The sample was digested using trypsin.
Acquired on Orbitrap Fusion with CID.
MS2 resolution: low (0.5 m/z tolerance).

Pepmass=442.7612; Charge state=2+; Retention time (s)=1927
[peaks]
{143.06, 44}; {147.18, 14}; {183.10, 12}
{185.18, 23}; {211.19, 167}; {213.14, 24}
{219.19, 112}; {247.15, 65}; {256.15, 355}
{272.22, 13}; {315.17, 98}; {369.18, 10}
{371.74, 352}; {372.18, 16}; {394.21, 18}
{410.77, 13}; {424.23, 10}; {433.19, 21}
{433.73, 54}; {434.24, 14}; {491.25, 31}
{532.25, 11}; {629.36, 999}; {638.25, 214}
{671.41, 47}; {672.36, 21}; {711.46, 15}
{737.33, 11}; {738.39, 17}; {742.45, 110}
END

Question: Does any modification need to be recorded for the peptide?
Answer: Modifications to report: none.

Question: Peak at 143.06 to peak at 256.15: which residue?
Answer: Measured gap 113.09 versus residue mass 113.08: a match to leucine or isoleucine (L/I).

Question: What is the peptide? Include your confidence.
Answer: AALPANVTK, probability 99%

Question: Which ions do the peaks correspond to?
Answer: b2 = 143.06; b3 = 256.15; y6++ = 315.17; y7++ = 371.74; b5 = 424.23; parent-H2O++ = 433.73; y6 = 629.36; b8 = 738.39; y7 = 742.45